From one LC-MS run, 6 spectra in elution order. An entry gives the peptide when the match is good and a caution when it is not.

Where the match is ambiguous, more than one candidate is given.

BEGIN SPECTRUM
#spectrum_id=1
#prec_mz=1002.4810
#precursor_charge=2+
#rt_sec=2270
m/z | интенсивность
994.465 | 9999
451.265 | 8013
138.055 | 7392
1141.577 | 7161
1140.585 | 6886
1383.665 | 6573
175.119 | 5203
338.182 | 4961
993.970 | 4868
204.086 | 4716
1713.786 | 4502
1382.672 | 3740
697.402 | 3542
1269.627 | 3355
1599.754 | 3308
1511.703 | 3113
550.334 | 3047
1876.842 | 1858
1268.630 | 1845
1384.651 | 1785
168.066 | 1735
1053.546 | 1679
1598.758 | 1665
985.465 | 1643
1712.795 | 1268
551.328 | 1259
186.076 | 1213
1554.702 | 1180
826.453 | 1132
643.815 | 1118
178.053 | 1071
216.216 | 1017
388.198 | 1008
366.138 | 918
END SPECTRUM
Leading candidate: KYNSQNQ(+0.98)SNNQFVLYR (prob. 45%); alternatively KYNSQN(+0.98)QSNNQFVLYR (prob. 25%); alternatively KYNSQ(+0.98)NQSNNQFVLYR (prob. 25%)
The fragments leave the site open.
Annotation (best match): y1 +R = 175.12; y2 +Y = 338.18; y3 +L = 451.27; y4 +V = 550.33; y5 +F = 697.40; y8 +NNQ = 1053.55; y9 +S = 1140.59; y10 +Q(+0.98) = 1269.63; y11 +N = 1383.67; y13 +SQ = 1598.76; y14 +N = 1712.80; b3-H2O = 388.20; prec-NH3^2 = 993.97; prec-NH3^2+i = 994.47

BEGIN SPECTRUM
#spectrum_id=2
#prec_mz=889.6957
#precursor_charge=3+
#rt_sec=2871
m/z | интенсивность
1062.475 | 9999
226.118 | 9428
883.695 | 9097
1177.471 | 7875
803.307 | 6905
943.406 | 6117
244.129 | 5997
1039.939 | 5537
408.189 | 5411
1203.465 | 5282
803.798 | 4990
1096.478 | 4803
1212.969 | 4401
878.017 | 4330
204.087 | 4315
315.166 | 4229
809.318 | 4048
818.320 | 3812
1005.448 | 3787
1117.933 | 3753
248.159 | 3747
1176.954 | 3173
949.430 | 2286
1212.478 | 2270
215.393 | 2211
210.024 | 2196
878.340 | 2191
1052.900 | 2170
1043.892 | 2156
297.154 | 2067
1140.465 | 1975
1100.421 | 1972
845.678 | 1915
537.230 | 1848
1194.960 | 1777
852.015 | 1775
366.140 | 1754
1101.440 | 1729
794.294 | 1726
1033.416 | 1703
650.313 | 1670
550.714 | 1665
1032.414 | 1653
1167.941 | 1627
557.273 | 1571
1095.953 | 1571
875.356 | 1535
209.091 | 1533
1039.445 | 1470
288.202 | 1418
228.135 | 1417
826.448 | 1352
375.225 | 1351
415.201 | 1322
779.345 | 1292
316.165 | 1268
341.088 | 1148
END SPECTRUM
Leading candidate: DKATFGC(+57.02)HDGYSLDGPEEIEC(+57.02)TK plus a potassium ion in place of a proton (+37.956 Da), site not determined (prob. 90%)
Annotation: y2 +TK = 248.16; y3 +C(+57.02) = 408.19; y4 +E = 537.23; y5 +I = 650.31; y6 +E = 779.35; y8 +PE = 1005.45; y9 +G = 1062.48; y14^2 = 818.32; y18^2 = 1052.90; y20^2 +TF = 1176.95; y21^2 +A = 1212.48; b2 +DK = 244.13; b3 +A = 315.17; b9 = 1032.41; b14^2 = 803.31; y14-H2O^2 = 809.32; y18-H2O^2 = 1043.89; y19-NH3^2 = 1117.93; y20-H2O^2 = 1167.94; y21-H2O^2 = 1203.47; b2-H2O = 226.12; b3-H2O = 297.15; b14-H2O^2 = 794.29; prec-H2O^3 = 883.70; b9+i = 1033.42

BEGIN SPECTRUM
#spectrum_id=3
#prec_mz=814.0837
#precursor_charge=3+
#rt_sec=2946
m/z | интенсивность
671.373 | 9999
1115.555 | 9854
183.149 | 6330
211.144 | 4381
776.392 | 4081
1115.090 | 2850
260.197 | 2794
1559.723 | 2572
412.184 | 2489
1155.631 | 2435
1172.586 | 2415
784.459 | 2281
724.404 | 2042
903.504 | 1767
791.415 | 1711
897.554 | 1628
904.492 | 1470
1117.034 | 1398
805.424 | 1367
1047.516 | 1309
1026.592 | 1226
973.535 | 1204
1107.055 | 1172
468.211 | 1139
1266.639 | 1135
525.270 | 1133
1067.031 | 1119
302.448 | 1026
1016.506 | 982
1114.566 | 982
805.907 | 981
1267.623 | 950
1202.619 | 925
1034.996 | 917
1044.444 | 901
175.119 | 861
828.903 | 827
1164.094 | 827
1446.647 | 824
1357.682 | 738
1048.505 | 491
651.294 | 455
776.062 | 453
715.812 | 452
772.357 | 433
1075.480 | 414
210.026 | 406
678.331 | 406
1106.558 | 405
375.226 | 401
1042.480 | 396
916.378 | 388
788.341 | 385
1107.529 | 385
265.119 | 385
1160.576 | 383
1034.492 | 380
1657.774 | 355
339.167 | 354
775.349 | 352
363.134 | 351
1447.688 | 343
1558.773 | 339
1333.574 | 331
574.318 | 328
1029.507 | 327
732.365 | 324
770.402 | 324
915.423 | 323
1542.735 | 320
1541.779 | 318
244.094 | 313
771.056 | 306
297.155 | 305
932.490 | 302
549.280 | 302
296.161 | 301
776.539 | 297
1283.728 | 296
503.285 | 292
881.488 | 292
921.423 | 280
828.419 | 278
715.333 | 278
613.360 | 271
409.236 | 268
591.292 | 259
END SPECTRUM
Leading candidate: LPPTTTC(+57.02)Q(+0.98)Q(+0.98)QKEELLPAQDIK (prob. 35%); alternatively LPPTTTC(+57.02)Q(+0.98)QQ(+0.98)KEELLPAQDIK (prob. 30%); alternatively LPPTTTC(+57.02)QQ(+0.98)Q(+0.98)KEELLPAQDIK (prob. 30%)
The fragments leave the site open.
Annotation (best match): y2 +IK = 260.20; y3 +D = 375.23; y4 +Q = 503.29; y5 +A = 574.32; y6 +P = 671.37; y7 +L = 784.46; y8 +L = 897.55; y9 +E = 1026.59; y10 +E = 1155.63; y11 +K = 1283.73; y17^2 = 1016.51; y18^2 +T = 1067.03; y19^2 +P = 1115.56; y20^2 +P = 1164.09; y20^3 = 776.39; b2 +LP = 211.14; b13^2 = 772.36; b14^2 +L = 828.90; y19-H2O^2 = 1106.56; y19-NH3^2 = 1107.06; b11-H2O = 1267.62; a2 = 183.15; int(QD) = 244.09; int(PPT) = 296.16; int(PAQ) = 297.16; int(TTC(+57.02)) = 363.13; int(PAQD) = 412.18; int(PAQDI) = 525.27

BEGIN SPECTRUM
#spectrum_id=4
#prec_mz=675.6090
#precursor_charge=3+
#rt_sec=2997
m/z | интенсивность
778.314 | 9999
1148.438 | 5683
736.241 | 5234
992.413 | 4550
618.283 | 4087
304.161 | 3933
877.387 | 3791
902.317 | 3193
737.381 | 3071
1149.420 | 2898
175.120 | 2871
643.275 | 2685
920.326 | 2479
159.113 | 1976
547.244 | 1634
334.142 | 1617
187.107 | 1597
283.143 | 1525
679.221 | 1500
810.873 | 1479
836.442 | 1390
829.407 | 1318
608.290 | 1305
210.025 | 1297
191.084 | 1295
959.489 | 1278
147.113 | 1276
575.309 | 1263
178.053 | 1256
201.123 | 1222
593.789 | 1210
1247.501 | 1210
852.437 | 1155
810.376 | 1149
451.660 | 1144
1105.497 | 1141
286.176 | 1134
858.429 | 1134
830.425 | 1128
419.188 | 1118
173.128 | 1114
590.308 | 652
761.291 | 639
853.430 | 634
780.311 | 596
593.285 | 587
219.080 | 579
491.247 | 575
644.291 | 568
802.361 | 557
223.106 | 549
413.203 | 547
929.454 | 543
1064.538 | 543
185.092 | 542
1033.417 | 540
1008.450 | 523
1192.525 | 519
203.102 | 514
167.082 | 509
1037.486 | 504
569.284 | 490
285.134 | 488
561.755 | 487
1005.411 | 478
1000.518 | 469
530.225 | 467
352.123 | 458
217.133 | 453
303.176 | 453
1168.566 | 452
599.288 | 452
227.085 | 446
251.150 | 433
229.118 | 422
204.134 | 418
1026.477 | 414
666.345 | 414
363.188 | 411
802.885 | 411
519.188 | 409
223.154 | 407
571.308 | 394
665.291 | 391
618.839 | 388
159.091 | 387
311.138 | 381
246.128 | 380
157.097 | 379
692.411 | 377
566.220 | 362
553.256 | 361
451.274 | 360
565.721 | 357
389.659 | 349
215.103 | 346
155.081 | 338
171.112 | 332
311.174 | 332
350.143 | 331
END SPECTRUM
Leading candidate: M(+15.99)PYE(-18.01)C(+57.02)GPSLDVC(+57.02)AQDER (prob. 75%)
Annotation: y1 +R = 175.12; y2 +E = 304.16; y3 +D = 419.19; y4 +Q = 547.24; y5 +A = 618.28; y6 +C(+57.02) = 778.31; y6^2 = 389.66; y7 +V = 877.39; y8 +D = 992.41; y9 +L = 1105.50; y9^2 = 553.26; y10 +S = 1192.53; b4 = 519.19; b5 +C(+57.02) = 679.22; b6 +G = 736.24; b8 +PS = 920.33; b9 +L = 1033.42; b10 +D = 1148.44; b11 +V = 1247.50; y4-NH3 = 530.23; y6-NH3 = 761.29; y12-NH3^2 = 665.29; b2-H2O = 227.09; b8-H2O = 902.32; a9 = 1005.41; int(GP) = 155.08; int(PS-CO) = 157.10; int(PS-H2O) = 167.08; int(SL-CO) = 173.13; int(PS) = 185.09; int(DV-CO) = 187.11; int(SL) = 201.12; int(DV) = 215.10; int(LD) = 229.12; int(PSLD) = 413.20

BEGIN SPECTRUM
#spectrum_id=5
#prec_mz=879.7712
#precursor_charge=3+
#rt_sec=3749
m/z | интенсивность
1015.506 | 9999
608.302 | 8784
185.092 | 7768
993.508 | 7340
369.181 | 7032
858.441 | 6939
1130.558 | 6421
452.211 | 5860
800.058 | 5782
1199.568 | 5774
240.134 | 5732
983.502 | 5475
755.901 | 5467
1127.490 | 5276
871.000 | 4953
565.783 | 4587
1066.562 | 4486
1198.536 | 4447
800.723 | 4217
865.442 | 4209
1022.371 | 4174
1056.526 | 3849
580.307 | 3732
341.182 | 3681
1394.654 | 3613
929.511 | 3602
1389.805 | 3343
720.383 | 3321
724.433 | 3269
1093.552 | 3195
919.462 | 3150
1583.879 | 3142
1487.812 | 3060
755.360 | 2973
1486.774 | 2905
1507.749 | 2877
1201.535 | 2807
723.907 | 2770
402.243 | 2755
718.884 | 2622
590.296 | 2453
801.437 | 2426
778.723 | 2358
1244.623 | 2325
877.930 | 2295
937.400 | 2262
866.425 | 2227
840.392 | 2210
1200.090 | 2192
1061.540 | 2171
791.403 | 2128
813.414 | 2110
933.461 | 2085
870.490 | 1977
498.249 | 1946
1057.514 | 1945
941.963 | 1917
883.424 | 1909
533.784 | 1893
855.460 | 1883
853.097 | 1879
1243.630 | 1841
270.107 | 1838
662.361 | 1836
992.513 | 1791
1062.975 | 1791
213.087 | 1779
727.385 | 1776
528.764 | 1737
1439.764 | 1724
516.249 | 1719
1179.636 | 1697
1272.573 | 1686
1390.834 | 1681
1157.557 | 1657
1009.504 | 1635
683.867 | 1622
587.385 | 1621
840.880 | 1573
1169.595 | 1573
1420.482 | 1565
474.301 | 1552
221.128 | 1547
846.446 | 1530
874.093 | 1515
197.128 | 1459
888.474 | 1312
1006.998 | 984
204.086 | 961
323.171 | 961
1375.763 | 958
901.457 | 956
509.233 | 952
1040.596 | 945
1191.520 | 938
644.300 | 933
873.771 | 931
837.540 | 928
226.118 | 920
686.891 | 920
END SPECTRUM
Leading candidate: QKPDGVFQE(+57.02)DAPVIHQEM(+15.99)IGGLR (prob. 25%); alternatively QKPDGVFQED(+57.02)APVIHQEM(+15.99)IGGLR (prob. 15%)
The fragments leave the site open.
Annotation (best match): y4 = 402.24; y6 +M(+15.99)I = 662.36; y7 +E = 791.40; y8 +Q = 919.46; y9 +H = 1056.53; y9^2 = 528.76; y10 +I = 1169.60; y13^2 +APV = 718.88; y16^2 +QE(+57.02)D = 933.46; y17^2 +F = 1007.00; b10 = 1201.54; b11 +A = 1272.57; y6-NH3^2 = 323.17; y8-CH4SO = 855.46; y8-H2O = 901.46; b2-NH3 = 240.13; b4-NH3 = 452.21; b4-H2O^2 = 226.12; b5-NH3 = 509.23; b6-NH3 = 608.30; b7-NH3 = 755.36; b8-NH3 = 883.42; prec-CH4SO^3 = 858.44; prec-H2O^3 = 873.77; prec-NH3^3 = 874.09; int(PDG) = 270.11; int(KPD) = 341.18; int(PDGVFQ) = 644.30

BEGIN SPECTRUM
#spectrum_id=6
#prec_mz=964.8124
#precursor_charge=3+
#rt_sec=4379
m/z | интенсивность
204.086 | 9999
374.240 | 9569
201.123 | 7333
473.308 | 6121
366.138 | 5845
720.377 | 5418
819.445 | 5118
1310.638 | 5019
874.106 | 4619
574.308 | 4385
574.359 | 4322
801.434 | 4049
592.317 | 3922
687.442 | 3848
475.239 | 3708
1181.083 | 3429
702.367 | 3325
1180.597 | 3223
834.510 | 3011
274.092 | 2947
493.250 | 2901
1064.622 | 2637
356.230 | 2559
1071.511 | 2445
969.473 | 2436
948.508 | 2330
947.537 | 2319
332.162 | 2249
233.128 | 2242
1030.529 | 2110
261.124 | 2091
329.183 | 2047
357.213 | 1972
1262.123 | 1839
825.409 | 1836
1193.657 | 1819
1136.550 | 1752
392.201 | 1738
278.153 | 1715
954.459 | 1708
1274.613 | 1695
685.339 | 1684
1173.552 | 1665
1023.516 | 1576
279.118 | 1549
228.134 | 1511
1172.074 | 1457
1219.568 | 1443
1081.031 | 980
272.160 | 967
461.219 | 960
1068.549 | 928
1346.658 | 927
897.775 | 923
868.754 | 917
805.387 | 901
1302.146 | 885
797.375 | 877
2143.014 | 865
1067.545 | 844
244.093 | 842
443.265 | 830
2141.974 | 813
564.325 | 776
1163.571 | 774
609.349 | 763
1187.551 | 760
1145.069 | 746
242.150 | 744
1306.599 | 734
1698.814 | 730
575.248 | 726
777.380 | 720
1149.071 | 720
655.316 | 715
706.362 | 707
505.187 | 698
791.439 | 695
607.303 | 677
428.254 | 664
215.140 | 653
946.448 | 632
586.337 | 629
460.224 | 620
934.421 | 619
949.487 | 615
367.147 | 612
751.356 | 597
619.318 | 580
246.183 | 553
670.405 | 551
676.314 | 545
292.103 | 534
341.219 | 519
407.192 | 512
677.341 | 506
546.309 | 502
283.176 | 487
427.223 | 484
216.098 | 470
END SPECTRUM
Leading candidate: SLAPYAQDTQEKLNHQLEGLTFQ(+0.98)MK with an M+1 precursor (prob. 90%)
Molecular formula: C127H199N33O42S | Matched intensity: 26%
Annotation: y2 +MK = 278.15; y3 +Q(+0.98) = 407.19; y5 +TF = 655.32; y7 +GL = 825.41; y8 +E = 954.46; y9 +L = 1067.55; y17^2 = 1023.52; y18^2 +D = 1081.03; y19^2 +Q = 1145.07; y20^2 +A = 1180.60; y21^2 +Y = 1262.12; y22^2 +P = 1310.64; y23^3 +A = 897.78; b2 +SL = 201.12; b3 +A = 272.16; b17^2 = 969.47; y2-NH3 = 261.12; y6-NH3 = 751.36; y18-H2O = 2143.01; y19-NH3^2 = 1136.55; y20-NH3^2 = 1172.07; y22-NH3^2 = 1302.15; int(APY) = 332.16; int(KLN) = 356.23; int(LNHQ) = 493.25; int(PYAQD) = 575.25; y9+i = 1068.55

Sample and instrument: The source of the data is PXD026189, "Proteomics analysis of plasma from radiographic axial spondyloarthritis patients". Source organism: Homo sapiens. Experimental condition: material: depleted plasma; treatment: adalimumab; clinical group: axial spondyloarthritis, non-responder. Protease for the digest: trypsin. Source instrument: Q Exactive HF.